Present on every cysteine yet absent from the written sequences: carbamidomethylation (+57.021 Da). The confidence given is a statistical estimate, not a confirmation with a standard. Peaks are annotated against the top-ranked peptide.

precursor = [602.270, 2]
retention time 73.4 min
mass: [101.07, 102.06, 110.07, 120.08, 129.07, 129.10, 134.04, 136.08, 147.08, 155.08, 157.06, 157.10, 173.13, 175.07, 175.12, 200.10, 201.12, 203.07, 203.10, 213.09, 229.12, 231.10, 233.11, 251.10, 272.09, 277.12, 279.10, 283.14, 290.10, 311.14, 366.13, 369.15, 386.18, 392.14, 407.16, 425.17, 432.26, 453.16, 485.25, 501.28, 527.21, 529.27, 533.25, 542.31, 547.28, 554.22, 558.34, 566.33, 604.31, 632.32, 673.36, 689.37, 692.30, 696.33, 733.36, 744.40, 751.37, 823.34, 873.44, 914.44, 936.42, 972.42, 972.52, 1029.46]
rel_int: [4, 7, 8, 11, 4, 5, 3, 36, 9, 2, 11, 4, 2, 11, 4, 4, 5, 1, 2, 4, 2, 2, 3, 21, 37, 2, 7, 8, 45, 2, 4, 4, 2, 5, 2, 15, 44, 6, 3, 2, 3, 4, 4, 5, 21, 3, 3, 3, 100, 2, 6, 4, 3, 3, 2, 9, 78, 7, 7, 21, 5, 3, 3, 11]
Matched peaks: y4 (432.26); y5 +N[Deamidated] (547.28); y6 +G (604.31); y7 +F (751.37); y8 +Y (914.44); y9 +D (1029.46); b2 +SS (175.07); b3 +D (290.10); b4 +Y (453.16); y1-H2O (102.06); y2-H2O (201.12); y5-H2O (529.27); y7-H2O (733.36); b2-H2O (157.06); b3-H2O (272.09); a2 (147.08); a4 (425.17); SD internal (203.07); DY-CO internal (251.10); DY internal (279.10); YF-CO internal (283.14); YF internal (311.14); SDY internal (366.13); GN[Deamidated]GR internal (386.18); imm F (120.08); imm Y (136.08)
Match: SSDYFGN[Deamidated]GRVT
Posterior probability: 0.99
Backbone bonds with an ion: 6 of 10 | Observed mass: 1202.525 Da | Residues whose order the peaks leave open: G8-T11

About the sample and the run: The sample analysed here came from Homo sapiens. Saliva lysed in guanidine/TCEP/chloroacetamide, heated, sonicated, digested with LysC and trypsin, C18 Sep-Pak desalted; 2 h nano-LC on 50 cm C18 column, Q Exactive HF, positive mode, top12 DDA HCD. Sample details: material: stimulated saliva; extract: LysC and trypsin digest; method: nano-LC C18 reversed phase, Q Exactive HF, top12 DDA HCD. Fragmentation method: HCD.